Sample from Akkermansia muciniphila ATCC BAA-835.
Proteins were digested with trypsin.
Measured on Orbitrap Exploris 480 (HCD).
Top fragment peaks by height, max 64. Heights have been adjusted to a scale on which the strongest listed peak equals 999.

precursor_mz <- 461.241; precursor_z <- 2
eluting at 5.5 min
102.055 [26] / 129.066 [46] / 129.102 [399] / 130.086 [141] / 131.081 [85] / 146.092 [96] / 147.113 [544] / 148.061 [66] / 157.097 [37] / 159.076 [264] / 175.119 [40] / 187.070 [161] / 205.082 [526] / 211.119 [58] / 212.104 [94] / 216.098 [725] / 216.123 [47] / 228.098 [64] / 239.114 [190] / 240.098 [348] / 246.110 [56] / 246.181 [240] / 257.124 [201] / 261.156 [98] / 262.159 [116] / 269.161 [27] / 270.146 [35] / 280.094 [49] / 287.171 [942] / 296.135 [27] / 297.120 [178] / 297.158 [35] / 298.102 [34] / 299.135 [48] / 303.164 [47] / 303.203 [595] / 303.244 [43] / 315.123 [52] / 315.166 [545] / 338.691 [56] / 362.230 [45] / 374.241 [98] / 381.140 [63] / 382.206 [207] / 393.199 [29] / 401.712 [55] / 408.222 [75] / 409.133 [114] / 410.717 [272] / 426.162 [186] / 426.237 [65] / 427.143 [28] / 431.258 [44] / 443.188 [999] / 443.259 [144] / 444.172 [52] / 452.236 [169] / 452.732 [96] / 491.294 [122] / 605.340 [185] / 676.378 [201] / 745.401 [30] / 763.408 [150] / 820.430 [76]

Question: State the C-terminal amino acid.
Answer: It is arginine (R).

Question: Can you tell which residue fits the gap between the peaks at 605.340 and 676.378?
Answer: Delta = 71.038; match: alanine (A) (residue mass 71.037).

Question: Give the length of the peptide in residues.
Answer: A total of 9 residues.

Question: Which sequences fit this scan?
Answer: TGSANSKTR
Estimated confidence: firm, 99%
Alternative assignments: none close

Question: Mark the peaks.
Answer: a2 131.081 | b2 159.076 | y1 175.119 | internal GSA 216.098 | b3-H2O 228.098 | b3 246.110 | b4-H2O 299.135 | y6^2 338.691 | y7^2 382.206 | y8-H2O^2 401.712 | y8^2 410.717 | precursor-H2O^2 452.236 | precursor-NH3^2 452.732 | y4 491.294 | y5 605.340 | y6 676.378 | y7-H2O 745.401 | y7 763.408 | y8 820.430

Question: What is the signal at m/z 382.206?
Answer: The signal at m/z 382.206 corresponds to y7^2, namely the last 7 residues (SANSKTR), charge 2+.

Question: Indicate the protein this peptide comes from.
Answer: Large ribosomal subunit protein uL4 (rplD, B2UMT9), residues 41 to 49.

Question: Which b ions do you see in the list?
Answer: b2 and b3.